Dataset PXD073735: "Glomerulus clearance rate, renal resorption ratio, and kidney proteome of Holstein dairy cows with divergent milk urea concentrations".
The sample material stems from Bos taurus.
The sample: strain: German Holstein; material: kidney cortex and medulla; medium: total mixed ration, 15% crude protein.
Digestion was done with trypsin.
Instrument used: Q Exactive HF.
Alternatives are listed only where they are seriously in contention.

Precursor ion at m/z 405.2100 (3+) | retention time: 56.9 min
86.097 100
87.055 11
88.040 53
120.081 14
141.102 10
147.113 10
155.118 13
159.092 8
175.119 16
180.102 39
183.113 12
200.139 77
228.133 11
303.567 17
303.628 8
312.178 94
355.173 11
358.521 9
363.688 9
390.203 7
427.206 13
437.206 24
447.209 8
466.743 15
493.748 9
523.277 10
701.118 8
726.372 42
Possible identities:
* NIIM(+15.99)WLDHR | 99%
Theoretical neutral mass: 1212.6074 Da
Explained intensity: 74%
Bond coverage: 6 of 8
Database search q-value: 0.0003
Residues the ladder does not order: N1-I2, W5-L6
Peaks accounted for:
175.119 y1
312.178 y2
427.206 y3
726.372 y5
363.688 y5++
437.206 y6++
493.748 y7++
228.133 b2
355.173 y5-NH3++
87.055 a1
200.139 a2
447.209 IM(+15.99)W internal
86.097 imm L/I
88.040 imm D
159.092 imm W